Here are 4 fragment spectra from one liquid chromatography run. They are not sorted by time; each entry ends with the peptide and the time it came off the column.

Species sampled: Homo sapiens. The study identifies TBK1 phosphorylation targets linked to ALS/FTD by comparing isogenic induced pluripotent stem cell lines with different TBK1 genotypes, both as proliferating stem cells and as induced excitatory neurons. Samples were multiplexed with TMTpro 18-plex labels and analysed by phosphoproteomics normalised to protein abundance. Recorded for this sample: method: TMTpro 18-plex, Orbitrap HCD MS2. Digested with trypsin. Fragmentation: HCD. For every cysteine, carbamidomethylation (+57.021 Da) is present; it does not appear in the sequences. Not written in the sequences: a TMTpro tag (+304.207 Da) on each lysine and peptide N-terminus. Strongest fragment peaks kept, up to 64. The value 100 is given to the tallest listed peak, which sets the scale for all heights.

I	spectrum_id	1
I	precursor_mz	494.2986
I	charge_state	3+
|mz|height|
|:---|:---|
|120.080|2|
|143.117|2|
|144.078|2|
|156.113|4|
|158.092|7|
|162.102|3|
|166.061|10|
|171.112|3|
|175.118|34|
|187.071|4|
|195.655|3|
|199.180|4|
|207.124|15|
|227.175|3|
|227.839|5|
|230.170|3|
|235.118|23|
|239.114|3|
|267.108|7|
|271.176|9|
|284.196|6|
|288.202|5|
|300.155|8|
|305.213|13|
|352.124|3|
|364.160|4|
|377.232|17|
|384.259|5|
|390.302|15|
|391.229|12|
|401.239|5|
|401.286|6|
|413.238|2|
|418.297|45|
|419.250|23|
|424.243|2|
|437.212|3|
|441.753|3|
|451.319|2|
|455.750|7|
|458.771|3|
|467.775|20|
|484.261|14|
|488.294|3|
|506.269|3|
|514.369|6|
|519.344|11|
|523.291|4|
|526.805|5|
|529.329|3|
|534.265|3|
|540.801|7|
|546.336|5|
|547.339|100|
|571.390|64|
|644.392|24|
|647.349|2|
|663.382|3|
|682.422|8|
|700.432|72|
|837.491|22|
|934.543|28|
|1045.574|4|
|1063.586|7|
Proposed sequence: LEPHEGLLLR (confidence 99%)
Assigned peaks:
y1: 175.118
y2: 288.202
y3: 401.286
y4: 514.369
y5: 571.390
y6: 700.432
y7: 837.491
y7++: 419.250
y8: 934.543
y8++: 467.775
y9: 1063.586
b1: 418.297
b2: 547.339
b3: 644.392
b4++: 391.229
b5++: 455.750
b6++: 484.261
b7++: 540.801
y1-NH3: 158.092
y2-NH3: 271.176
y3-NH3: 384.259
y6-H2O: 682.422
y8-H2O++: 458.771
y9-H2O: 1045.574
y9-H2O++: 523.291
b2-H2O: 529.329
a1: 390.302
a2: 519.344
precursor-H2O+++: 488.294
internal GL-CO: 143.117
internal GL: 171.112
internal EG: 187.071
internal LL-CO: 199.180
internal PH-CO: 207.124
internal LL: 227.175
internal PH: 235.118
internal HE-CO: 239.114
internal HE: 267.108
internal GLL: 284.196
internal EGL: 300.155
internal EPH: 364.160
internal EGLL: 413.238
internal HEGL: 437.212
internal PHEGL: 534.265
internal PHEGLL: 647.349
intact tag: 305.213
Elution time: 130.1 minutes

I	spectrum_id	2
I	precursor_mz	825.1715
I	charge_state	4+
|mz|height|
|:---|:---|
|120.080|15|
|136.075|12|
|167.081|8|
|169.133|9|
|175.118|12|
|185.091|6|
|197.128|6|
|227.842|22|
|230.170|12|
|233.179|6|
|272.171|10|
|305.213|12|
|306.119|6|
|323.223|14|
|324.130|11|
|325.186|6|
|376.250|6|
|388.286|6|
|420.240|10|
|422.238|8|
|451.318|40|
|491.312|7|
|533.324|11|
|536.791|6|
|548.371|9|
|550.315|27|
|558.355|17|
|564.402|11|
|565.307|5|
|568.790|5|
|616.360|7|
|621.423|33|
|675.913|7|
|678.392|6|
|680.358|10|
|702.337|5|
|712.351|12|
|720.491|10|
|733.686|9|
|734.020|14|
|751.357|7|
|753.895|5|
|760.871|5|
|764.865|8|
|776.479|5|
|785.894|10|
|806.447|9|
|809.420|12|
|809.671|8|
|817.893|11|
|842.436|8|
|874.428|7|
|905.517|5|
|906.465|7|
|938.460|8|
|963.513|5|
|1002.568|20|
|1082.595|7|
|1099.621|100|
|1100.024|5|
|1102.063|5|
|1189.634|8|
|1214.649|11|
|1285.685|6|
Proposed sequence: DLM(ox)LM(ox)SHLQDNIQHADPPVQILYNR (confidence 99%)
Assigned peaks:
y1: 175.118
y4: 565.307
y5: 678.392
y6: 806.447
y7: 905.517
y8: 1002.568
y9: 1099.621
y9++: 550.315
y10: 1214.649
y11: 1285.685
b1: 420.240
b2: 533.324
b3: 680.358
b10++: 760.871
b11++: 817.893
b12++: 874.428
b13++: 938.460
b16++: 1100.024
b16+++: 733.686
y9-NH3: 1082.595
b3-CH4SO: 616.360
b6-CH4SO: 963.513
internal PV-CO: 169.133
internal PV: 197.128
internal HAD: 324.130
internal PVQ: 325.186
internal PPVQ: 422.238
imm Y: 136.075
intact tag: 305.213
b16+++ isotope: 734.020
Elution time: 160.5 minutes

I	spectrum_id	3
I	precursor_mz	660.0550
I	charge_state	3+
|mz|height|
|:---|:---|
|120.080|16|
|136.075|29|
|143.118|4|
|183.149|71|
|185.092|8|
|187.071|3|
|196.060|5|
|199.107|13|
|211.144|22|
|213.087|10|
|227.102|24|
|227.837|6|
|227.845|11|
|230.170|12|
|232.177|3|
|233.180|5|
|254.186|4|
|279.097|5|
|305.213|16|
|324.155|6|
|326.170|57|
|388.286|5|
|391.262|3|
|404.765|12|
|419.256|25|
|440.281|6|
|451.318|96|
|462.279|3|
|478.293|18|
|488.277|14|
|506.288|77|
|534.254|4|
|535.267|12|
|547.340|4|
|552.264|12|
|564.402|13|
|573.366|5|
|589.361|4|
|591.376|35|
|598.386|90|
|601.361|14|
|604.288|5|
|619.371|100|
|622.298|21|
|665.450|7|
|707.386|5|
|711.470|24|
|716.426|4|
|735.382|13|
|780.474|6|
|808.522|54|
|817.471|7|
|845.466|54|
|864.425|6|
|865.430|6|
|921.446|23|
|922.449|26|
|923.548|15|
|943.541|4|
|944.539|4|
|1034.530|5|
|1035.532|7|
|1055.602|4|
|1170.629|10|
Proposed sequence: NSIPEPIDPLFK (confidence 99%)
Assigned peaks:
y1: 451.318
y2: 598.386
y3: 711.470
y4: 808.522
y4++: 404.765
y5: 923.548
y5++: 462.279
b1: 419.256
b2: 506.288
b3: 619.371
b4: 716.426
b5: 845.466
b7: 1055.602
b8: 1170.629
b2-H2O: 488.277
b3-H2O: 601.361
a1: 391.262
a2: 478.293
a3: 591.376
a5: 817.471
internal IP-CO: 183.149
internal DP-CO: 185.092
internal PE-CO: 199.107
internal IP: 211.144
internal DP: 213.087
internal PE: 227.102
internal PEP: 324.155
internal PID: 326.170
internal PEPID: 552.264
imm F: 120.080
intact tag: 305.213
Another precursor seems to contribute: DDSIEGIYDTLK (3+, m/z 659.69): b2 535.267, y2 564.402, b3 622.298, y3 665.450, b4 735.382, y4 780.474, b5 864.425, b6 921.446, y5 943.541, b7 1034.530
Elution time: 181.7 minutes

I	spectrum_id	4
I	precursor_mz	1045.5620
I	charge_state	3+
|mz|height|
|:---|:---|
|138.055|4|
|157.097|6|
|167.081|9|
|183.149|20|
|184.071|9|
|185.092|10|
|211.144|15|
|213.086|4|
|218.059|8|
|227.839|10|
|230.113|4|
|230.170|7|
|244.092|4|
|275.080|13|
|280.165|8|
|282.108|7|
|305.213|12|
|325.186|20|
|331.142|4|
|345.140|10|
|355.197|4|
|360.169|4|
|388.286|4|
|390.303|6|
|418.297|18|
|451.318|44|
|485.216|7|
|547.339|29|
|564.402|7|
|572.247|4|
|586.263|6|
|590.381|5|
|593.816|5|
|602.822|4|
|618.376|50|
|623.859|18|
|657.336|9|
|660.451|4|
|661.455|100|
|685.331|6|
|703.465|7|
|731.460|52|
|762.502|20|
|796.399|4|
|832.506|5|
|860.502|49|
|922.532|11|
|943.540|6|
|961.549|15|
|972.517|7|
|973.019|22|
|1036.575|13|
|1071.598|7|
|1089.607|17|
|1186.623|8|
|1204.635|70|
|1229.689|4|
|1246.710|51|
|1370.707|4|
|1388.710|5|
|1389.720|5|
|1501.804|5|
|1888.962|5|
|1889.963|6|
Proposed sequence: LEAIETQDPSLGCGLPLNCTPIK (confidence 99%)
Assigned peaks:
y1: 451.318
y2: 564.402
y3: 661.455
y4: 762.502
y5: 922.532
y6: 1036.575
y8: 1246.710
y8++: 623.859
b1: 418.297
b2: 547.339
b3: 618.376
b4: 731.460
b5: 860.502
b6: 961.549
b7: 1089.607
b8: 1204.635
b10: 1388.710
b11: 1501.804
b15: 1888.962
y8-NH3: 1229.689
b6-H2O: 943.540
b7-H2O: 1071.598
b8-H2O: 1186.623
b10-H2O: 1370.707
a1: 390.303
a3: 590.381
a4: 703.465
a5: 832.506
internal PS-CO: 157.097
internal PS-H2O: 167.081
internal LP-CO: 183.149
internal PS: 185.092
internal LP: 211.144
internal DP: 213.086
internal GC: 218.059
internal TQ: 230.113
internal QD: 244.092
internal NC: 275.080
internal PLN: 325.186
internal LGC: 331.142
internal TQD: 345.140
internal PSLG: 355.197
internal PLNC: 485.216
internal PSLGCG: 572.247
internal PLNCT: 586.263
intact tag: 305.213
b10 isotope: 1389.720
b15 isotope: 1889.963
Elution time: 194.7 minutes